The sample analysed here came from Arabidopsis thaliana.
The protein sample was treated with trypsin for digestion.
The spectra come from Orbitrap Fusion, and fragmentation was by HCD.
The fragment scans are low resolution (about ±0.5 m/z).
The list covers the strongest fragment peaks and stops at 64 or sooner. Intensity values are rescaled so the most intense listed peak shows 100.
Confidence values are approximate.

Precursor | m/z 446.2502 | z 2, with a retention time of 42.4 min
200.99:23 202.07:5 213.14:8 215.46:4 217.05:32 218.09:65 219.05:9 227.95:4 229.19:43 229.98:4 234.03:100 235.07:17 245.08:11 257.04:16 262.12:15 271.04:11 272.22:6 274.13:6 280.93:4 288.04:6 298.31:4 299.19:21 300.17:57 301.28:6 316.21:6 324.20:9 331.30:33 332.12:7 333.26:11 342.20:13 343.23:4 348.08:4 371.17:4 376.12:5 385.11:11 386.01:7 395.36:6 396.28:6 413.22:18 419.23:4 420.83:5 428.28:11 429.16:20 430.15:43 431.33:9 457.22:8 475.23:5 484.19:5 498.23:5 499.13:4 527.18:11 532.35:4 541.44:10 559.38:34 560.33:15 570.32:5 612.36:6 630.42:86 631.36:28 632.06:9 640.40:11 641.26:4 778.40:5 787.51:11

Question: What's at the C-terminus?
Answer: Lysine, written K.

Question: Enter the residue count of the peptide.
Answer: Its length is 8 residues.

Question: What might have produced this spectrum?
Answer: NFAEVIAK
Certainty: 98%

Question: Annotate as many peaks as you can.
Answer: 218.09 y2 | 234.03 a2 | 245.08 b2-NH3 | 262.12 b2 | 316.21 b3-NH3 | 331.30 y3 | 333.26 b3 | 430.15 y4 | 431.33 y4 13C | 559.38 y5 | 560.33 y5 13C | 612.36 y6-H2O | 630.42 y6 | 631.36 y6 13C